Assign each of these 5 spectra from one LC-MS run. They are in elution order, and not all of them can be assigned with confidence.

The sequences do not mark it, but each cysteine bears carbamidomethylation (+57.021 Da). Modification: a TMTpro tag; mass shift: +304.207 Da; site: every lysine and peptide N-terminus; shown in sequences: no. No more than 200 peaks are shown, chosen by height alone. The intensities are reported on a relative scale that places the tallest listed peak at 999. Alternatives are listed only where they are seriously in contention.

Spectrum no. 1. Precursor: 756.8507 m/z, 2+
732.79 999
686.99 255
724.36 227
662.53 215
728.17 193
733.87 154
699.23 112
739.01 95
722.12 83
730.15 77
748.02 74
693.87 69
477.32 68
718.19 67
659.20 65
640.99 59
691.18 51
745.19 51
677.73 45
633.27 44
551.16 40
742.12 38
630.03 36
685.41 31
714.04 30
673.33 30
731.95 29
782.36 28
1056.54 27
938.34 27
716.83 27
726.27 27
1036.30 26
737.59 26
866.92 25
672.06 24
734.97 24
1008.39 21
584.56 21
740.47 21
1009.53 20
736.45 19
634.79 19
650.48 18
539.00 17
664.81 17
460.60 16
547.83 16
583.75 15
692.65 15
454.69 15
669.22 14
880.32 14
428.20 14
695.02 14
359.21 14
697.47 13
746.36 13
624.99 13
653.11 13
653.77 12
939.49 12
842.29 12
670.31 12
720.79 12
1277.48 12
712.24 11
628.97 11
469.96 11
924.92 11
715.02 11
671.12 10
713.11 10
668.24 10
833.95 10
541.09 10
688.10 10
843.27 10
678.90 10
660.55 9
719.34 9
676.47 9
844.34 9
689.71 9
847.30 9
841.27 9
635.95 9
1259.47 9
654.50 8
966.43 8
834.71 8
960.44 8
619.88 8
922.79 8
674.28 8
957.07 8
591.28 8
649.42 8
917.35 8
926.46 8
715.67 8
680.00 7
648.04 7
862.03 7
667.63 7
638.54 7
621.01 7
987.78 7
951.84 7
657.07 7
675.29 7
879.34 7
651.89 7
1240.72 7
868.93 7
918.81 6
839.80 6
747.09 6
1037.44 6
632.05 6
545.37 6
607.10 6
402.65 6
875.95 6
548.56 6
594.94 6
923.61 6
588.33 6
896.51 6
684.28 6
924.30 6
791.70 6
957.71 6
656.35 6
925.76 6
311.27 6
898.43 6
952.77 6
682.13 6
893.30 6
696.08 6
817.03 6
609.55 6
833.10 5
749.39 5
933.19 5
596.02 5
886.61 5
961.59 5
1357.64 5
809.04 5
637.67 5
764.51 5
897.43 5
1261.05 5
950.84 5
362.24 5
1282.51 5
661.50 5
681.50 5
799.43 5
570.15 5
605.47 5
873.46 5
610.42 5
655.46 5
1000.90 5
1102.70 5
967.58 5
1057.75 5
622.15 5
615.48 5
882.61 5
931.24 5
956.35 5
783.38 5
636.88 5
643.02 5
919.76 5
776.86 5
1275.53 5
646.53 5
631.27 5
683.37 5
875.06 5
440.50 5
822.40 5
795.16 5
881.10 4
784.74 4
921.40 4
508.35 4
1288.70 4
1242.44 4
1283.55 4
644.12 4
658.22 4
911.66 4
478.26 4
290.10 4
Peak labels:
1036.30 → y8
477.32 → b2
633.27 → b3
730.15 → b4
685.41 → y6-H3PO4
782.36 → y7-H3PO4
938.34 → y8-H3PO4
1056.54 → b7-H3PO4
478.26 → b2+i
783.38 → y7-H3PO4+i
939.49 → y8-H3PO4+i
1037.44 → y8+i
Call: GDRPPCS[Phospho]PSR
Probability: 85%
Alternatives: none of these [15%]
Precursor mass error: -0.5 ppm | Matched intensity: 7%

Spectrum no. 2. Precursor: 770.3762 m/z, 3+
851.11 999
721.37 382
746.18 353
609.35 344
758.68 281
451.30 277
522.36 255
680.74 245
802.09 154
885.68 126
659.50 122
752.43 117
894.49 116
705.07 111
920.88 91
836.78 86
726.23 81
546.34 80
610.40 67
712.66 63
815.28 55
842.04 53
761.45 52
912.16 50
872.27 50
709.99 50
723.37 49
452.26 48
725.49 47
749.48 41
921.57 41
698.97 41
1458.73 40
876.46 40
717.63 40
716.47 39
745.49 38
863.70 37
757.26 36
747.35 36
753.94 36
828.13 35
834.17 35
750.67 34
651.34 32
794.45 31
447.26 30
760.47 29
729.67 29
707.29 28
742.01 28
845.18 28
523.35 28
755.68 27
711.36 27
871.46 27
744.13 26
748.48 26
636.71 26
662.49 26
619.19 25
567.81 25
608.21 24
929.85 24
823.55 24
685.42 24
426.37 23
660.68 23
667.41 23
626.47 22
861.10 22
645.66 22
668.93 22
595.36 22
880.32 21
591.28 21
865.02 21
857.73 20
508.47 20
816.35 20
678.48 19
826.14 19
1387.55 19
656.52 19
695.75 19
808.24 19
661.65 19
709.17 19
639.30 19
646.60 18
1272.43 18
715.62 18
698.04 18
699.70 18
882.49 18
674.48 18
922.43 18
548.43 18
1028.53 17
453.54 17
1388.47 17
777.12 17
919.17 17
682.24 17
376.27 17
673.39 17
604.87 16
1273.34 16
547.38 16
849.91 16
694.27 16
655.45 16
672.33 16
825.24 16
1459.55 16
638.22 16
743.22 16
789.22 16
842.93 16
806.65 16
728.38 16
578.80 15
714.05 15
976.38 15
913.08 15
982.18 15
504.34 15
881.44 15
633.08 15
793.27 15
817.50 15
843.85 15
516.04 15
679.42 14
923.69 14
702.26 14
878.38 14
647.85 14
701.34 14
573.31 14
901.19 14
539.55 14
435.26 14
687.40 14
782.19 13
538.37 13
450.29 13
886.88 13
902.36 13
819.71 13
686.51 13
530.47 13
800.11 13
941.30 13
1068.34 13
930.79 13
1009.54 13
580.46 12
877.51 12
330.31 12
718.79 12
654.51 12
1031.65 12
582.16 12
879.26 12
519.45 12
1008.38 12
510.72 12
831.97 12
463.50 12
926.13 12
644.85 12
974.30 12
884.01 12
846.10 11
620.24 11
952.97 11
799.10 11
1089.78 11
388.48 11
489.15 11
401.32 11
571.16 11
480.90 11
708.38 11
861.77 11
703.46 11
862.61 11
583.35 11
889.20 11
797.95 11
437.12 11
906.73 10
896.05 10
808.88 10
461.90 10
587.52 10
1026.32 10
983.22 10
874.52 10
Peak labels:
451.30 → y1
522.36 → y2
609.35 → y3
794.45 → y5
447.26 → b2
546.34 → b3
659.50 → b4
746.18 → b5
1458.73 → b11
758.68 → b12²⁺
851.11 → b14²⁺
894.49 → b15²⁺
662.49 → y4-H2O
680.74 → b11-H3PO4²⁺
802.09 → b14-H3PO4²⁺
885.68 → b15-H2O²⁺
920.88 → b16-H2O²⁺
452.26 → y1+i
523.35 → y2+i
547.38 → b3+i
610.40 → y3+i
660.68 → b4+i
747.35 → b5+i
1459.55 → b11+i
Call: AAVLSDS[Phospho]EDDAGNASAK
Probability: 60%
Alternatives: AAVLS[Phospho]DSEDDAGNASAK [35%]
Localization is not certain.

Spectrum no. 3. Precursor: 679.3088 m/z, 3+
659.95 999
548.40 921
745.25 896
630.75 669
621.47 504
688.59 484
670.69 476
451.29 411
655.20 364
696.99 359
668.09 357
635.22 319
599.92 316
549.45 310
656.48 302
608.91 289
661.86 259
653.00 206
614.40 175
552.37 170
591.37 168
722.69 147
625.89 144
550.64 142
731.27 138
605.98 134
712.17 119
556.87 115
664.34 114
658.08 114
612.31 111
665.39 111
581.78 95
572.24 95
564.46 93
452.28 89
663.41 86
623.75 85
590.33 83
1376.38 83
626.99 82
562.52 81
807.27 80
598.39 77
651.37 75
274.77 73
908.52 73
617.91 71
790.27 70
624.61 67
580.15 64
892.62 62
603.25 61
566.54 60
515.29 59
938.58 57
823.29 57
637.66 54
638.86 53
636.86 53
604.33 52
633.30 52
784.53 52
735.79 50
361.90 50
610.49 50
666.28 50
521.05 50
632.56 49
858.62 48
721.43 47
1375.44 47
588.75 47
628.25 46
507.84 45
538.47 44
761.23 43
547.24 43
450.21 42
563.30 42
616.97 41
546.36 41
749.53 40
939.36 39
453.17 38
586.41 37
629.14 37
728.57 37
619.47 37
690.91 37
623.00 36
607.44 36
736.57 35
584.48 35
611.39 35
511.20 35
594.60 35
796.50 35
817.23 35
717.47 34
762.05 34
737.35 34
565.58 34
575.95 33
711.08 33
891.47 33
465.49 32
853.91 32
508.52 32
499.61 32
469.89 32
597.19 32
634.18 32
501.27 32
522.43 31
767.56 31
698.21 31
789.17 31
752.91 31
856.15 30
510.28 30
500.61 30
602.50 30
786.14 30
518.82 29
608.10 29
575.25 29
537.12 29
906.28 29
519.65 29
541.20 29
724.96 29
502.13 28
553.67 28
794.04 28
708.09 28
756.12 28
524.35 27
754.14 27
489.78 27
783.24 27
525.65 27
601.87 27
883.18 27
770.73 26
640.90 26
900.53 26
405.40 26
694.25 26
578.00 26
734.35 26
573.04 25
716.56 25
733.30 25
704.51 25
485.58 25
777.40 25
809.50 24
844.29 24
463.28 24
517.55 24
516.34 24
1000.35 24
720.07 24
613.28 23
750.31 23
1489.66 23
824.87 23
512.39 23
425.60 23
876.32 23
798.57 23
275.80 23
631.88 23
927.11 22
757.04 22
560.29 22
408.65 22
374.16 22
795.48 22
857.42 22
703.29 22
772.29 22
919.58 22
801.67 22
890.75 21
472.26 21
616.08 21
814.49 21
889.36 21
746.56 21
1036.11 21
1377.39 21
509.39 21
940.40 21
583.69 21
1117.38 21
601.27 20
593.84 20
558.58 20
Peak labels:
451.29 → y1
548.40 → y2
919.58 → y5
581.78 → y6²⁺
1117.38 → b6
623.75 → b7²⁺
1375.44 → b8
688.59 → b8²⁺
745.25 → b4 or b9²⁺
452.28 → y1+i
549.45 → y2+i
Call: SEGS[Phospho]EY[Phospho]EEIPK
Probability: 35%
Alternatives: S[Phospho]EGS[Phospho]EYEEIPK [25%]; S[Phospho]EGSEY[Phospho]EEIPK [20%]; SEGS[Phospho]EY[Phospho]EELPK [15%]

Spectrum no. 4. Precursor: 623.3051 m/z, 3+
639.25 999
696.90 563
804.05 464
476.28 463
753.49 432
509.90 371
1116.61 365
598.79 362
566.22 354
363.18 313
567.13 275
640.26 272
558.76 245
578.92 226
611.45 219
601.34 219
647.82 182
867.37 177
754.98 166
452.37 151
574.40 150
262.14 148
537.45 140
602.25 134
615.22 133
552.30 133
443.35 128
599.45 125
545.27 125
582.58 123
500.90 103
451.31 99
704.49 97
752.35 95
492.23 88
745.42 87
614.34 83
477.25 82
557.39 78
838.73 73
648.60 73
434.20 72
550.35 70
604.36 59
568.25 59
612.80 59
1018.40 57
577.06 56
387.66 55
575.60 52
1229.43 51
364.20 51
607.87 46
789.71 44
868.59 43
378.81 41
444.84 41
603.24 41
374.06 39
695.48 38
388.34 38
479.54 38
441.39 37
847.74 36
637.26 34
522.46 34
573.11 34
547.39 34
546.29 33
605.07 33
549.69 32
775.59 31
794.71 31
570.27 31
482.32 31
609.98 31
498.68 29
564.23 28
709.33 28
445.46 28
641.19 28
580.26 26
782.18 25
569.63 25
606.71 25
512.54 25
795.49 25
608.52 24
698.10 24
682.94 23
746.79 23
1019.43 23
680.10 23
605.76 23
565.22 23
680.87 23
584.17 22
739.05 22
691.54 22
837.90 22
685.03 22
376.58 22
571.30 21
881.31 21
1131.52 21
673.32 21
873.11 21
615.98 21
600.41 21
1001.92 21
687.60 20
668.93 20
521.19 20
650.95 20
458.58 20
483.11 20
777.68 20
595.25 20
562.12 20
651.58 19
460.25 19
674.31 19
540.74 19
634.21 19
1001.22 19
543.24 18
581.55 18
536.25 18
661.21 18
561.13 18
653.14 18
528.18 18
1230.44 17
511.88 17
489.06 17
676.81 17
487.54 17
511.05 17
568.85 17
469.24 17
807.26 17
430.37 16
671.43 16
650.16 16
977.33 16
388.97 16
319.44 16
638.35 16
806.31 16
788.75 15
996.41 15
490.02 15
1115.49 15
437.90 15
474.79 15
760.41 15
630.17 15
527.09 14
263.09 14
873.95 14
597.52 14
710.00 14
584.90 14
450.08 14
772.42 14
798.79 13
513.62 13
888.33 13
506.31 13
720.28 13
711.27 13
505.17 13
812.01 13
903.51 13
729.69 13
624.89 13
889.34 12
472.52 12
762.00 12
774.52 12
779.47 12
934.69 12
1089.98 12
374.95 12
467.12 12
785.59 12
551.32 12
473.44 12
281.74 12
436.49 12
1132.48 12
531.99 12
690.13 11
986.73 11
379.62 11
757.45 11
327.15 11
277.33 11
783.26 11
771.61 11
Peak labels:
262.14 → y2
363.18 → y3
476.28 → y4
639.25 → y5
752.35 → y6
867.37 → y7
547.39 → b2
604.36 → b3
1116.61 → b7
558.76 → b7²⁺
615.22 → b8²⁺
696.90 → b9²⁺
753.49 → b10²⁺
804.05 → b11²⁺
673.32 → b4-H2O
452.37 → b6-H3PO4²⁺
492.23 → b6-H2O²⁺
509.90 → b7-H3PO4²⁺
1131.52 → b8-H3PO4
566.22 → b8-H3PO4²⁺
647.82 → b9-H3PO4²⁺
704.49 → b10-H3PO4²⁺
754.98 → b11-H3PO4²⁺
364.20 → y3+i
477.25 → y4+i
640.26 → y5+i
1132.48 → b8-H3PO4+i
Call: ELGST[Phospho]EDIYITSR
Probability: 50%
Alternatives: ELGS[Phospho]TEDIYITSR [50%]
Localization is not certain.

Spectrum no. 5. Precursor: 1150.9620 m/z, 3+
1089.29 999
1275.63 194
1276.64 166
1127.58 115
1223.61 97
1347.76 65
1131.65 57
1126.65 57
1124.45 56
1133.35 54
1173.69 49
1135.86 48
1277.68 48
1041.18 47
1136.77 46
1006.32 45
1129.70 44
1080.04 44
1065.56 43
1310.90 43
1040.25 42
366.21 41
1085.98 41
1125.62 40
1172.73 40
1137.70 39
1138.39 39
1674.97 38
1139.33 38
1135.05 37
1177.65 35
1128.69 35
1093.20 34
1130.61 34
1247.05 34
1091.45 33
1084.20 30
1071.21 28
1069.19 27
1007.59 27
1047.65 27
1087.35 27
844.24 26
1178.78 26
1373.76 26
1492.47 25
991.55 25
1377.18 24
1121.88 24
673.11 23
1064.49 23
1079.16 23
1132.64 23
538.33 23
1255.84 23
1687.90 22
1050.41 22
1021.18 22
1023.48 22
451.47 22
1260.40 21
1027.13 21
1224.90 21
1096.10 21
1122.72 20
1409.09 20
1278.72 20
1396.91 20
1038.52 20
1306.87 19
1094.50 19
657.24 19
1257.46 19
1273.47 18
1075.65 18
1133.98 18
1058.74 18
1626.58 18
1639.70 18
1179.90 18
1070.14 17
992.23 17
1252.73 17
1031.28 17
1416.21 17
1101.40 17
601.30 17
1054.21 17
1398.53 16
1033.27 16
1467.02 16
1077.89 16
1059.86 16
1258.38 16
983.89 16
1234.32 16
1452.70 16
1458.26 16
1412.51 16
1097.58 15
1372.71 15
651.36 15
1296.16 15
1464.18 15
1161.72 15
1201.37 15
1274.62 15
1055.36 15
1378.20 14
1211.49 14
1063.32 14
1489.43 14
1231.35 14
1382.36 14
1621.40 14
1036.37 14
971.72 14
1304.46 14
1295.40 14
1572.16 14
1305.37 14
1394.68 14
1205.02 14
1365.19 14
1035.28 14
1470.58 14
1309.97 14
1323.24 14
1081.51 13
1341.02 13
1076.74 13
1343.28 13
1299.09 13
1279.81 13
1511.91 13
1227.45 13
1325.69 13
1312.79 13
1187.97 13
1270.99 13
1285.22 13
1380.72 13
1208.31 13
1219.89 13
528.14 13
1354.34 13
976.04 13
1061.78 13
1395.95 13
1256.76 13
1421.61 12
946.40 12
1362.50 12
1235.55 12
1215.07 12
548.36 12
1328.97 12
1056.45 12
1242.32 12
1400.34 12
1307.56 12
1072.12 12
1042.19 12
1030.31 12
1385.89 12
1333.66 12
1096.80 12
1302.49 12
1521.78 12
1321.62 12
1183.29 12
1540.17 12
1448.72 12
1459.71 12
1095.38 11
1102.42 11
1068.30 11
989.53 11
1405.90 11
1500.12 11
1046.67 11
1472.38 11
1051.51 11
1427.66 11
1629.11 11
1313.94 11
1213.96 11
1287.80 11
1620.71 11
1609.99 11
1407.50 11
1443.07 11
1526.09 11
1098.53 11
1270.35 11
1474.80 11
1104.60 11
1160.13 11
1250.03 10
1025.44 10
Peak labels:
538.33 → y2
1347.76 → y9
991.55 → y15²⁺
1040.25 → y16²⁺
1223.61 → y20²⁺
1006.32 → b6
1275.63 → b9
1177.65 → b9-H3PO4
1178.78 → b9-H3PO4+i
1276.64 → b9+i
Call: NLS[Phospho]PPLTPAPPPPTPLEEEPEVLLSK
Probability: 90%
Alternatives: NLSPPLT[Phospho]PAPPPPTPLEEEPEVLLSK [5%]
Localization is not certain.
Precursor mass error: +1.3 ppm | Matched intensity: 13%

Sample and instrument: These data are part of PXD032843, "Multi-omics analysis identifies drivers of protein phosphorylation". Species: Mus musculus. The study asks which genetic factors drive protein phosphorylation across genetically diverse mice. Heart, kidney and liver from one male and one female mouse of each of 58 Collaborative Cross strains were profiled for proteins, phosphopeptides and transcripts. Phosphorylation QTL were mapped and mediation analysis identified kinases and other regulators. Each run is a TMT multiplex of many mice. Recorded for this sample: strain: Collaborative Cross strains (mixed in multiplex); material: kidney; treatment: fasted 6 hours; extract: Fe-NTA phosphopeptide enrichment; multiplexed samples: male and female mice of 58 Collaborative Cross strains plus pooled reference. The peptides come from proteins digested with trypsin. Note that fragmentation was by CID. Low-resolution MS/MS; allow 0.5 m/z on fragment masses.